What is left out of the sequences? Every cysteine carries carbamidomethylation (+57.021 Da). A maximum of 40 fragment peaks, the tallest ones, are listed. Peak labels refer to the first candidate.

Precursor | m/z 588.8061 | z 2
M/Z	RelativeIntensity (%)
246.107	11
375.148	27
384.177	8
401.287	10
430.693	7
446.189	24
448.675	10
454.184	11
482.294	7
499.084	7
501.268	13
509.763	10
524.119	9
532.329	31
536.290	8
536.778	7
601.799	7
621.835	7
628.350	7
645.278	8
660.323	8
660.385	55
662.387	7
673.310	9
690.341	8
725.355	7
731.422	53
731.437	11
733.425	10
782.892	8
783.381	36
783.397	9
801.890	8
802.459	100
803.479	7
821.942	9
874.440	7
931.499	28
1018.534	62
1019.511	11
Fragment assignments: 246.107 b3 | 375.148 b4 | 401.287 y3 | 446.189 b5 | 509.763 y9^2 | 532.329 y4 | 536.290 y10-H2O^2 | 536.778 y10-NH3^2 | 645.278 b7 | 660.385 y5 | 731.422 y6 | 802.459 y7 | 931.499 y8 | 1018.534 y9
Peptide call: SASEAAQMILR
Match confidence: 99%
Mods: none
Mass error: +0.7 ppm
Explained intensity: 64%
Bond coverage: 7 of 10
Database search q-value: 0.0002
Source protein: Thermosome subunit alpha (NEF87_003649, A0ABY6HV21)
Protein positions: 508-518
Organism: Candidatus Lokiarchaeum
Precursor neutral mass: 1175.598 Da
Stretches of unproven order: S1-A2, I9-R11

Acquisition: Sample from Candidatus Lokiarchaeum ossiferum. The study asks which proteins interact with the archaeal actin homologue (Lokiactin) in the Asgard archaeon Candidatus Lokiarchaeum ossiferum, as part of work on actin-dependent protrusion dynamics and crawling motility. Formaldehyde-crosslinked enrichment cultures were lysed, and Lokiactin complexes were immunoprecipitated with an anti-Lokiactin antibody, with IgG beads as the negative control, in replicate pull-downs. Conditions of this sample: material: formaldehyde-crosslinked cell lysate; treatment: anti-Lokiactin antibody pull-down; extract: immunoprecipitation, on-bead digest. Cleavage enzyme: trypsin. Spectrometer: timsTOF HT.